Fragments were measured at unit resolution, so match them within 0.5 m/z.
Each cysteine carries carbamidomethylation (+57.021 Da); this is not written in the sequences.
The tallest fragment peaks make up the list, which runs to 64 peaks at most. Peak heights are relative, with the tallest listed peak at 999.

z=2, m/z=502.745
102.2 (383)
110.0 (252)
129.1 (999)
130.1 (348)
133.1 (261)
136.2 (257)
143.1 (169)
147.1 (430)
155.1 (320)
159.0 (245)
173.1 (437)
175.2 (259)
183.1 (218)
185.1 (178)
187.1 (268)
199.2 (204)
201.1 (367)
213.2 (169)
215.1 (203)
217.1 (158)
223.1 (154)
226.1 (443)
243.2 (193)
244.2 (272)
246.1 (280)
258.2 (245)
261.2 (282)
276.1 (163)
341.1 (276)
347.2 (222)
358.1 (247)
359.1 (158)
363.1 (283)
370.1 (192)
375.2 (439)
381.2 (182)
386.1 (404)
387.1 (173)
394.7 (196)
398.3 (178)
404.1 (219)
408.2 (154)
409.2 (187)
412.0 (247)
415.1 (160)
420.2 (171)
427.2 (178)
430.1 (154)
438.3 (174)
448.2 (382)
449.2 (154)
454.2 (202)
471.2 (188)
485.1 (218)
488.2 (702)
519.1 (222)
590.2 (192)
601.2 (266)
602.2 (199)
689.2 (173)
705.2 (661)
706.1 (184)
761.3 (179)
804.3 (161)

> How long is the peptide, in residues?
The peptide has 8 residues.

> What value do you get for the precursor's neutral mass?
By the relation M = (m/z − 1.00728) × 2, M is 1003.475 Da.

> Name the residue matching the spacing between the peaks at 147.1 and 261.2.
Delta = 114.1; match: asparagine (N) (residue mass 114.0).

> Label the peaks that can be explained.
- a1, 102.2
- y1-H2O, 129.1
- y1, 147.1
- b2-H2O, 226.1
- y2-H2O, 243.2
- b2 or y2-NH3, 244.2
- y2, 261.2
- y3-NH3, 358.1
- y3, 375.2
- y6++, 381.2
- b3-H2O, 386.1
- b3, 404.1
- y7++, 438.3
- y4, 488.2
- y6, 761.3

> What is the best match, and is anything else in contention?
ENCILNNK - 99%